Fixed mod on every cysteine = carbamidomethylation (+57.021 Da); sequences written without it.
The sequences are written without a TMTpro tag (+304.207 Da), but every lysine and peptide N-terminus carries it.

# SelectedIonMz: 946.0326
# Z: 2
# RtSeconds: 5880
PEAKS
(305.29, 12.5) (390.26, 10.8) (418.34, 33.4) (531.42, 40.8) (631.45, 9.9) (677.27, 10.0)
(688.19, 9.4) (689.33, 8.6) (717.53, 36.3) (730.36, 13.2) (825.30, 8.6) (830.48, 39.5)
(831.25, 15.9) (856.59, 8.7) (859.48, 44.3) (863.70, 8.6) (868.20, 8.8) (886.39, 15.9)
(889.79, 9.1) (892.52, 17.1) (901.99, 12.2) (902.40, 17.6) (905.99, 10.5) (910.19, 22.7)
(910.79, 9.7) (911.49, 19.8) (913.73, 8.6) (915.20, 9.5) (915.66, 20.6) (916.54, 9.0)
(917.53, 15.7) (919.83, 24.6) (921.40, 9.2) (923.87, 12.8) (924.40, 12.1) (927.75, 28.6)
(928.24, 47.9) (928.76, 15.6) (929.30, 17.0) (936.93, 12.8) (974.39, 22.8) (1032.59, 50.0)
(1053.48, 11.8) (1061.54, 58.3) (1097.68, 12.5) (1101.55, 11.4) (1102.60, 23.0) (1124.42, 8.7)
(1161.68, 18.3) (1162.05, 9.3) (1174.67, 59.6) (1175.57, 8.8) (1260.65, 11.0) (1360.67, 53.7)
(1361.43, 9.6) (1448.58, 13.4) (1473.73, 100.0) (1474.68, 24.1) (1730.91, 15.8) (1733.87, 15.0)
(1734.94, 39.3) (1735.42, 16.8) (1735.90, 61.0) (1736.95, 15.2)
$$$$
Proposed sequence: ILWISDEVQTGLGR (confident, 99%)
Modified residues: only the fixed ones; Bonds covered: 8 of 13; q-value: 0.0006; Protein: alanine--glyoxylate transaminase (KY5_6702, A0A291QIU6); Location: 235-248; Peptide ends: one end was not made by the enzyme
Peak annotations:
390.26 a1
418.34 b1
531.42 b2
631.45 y6
717.53 b3
730.36 y7
830.48 b4
859.48 y8
917.53 b5
936.93 precursor-H2O^2
974.39 y9
1032.59 b6
1061.54 y10
1161.68 b7
1174.67 y11
1175.57 y11 M+1
1260.65 b8
1360.67 y12
1473.73 y13
1474.68 y13 M+1

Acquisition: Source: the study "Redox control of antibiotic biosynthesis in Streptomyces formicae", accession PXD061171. organism=Streptomyces formicae. Sample details: material: whole-cell biomass; medium: SFM agar; time: 5 days growth. enzyme=trypsin. Acquisition: CID on Orbitrap Eclipse. Expect fragment mass errors of up to 0.5 m/z.